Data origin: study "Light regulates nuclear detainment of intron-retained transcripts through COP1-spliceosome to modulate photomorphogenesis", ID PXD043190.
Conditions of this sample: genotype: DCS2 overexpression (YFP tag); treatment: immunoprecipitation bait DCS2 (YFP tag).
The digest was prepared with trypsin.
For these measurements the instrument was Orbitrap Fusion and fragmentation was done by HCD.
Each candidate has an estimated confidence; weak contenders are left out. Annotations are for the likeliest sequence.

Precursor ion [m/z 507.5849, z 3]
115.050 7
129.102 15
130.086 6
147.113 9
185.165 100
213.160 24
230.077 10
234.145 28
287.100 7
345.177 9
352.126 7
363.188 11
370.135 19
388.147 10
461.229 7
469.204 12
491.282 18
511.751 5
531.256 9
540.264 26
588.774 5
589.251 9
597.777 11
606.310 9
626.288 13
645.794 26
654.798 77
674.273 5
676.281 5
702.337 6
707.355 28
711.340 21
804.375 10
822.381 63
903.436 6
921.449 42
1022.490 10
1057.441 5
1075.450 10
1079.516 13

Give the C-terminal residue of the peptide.
It is lysine (K).

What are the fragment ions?
115.05 [int(GG)] | 129.10 [y1-H2O] | 130.09 [y1-NH3] | 147.11 [y1] | 185.17 [a2] | 213.16 [b2] | 230.08 [int(GGD)] | 234.15 [y2] | 287.10 [int(GGDG)] | 345.18 [y3-H2O] | 363.19 [y3] | 461.23 [y8++] | 491.28 [y4] | 511.75 [y9++] | 531.26 [y10-H2O++] | 540.26 [y10++] | 588.77 [y11-H2O++] | 597.78 [y11++] | 606.31 [y5] | 626.29 [y12++] | 645.79 [y13-H2O++] | 654.80 [y13++] | 702.34 [y14-H2O++] | 707.36 [y6] | 711.34 [y14++] | 804.38 [y7-H2O] | 822.38 [y7] | 903.44 [y8-H2O] | 921.45 [y8] | 1022.49 [y9] | 1079.52 [y10]

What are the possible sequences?
VLGGDGTVDTDKESK (near certain)

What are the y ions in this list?
y1, y2, y3, y4, y5, y6, y7, y8, y9, y10, y11, y12, y13 and y14.

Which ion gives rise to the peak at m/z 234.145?
m/z 234.145 corresponds to y2, i.e. the last 2 residues (SK), charge 1+.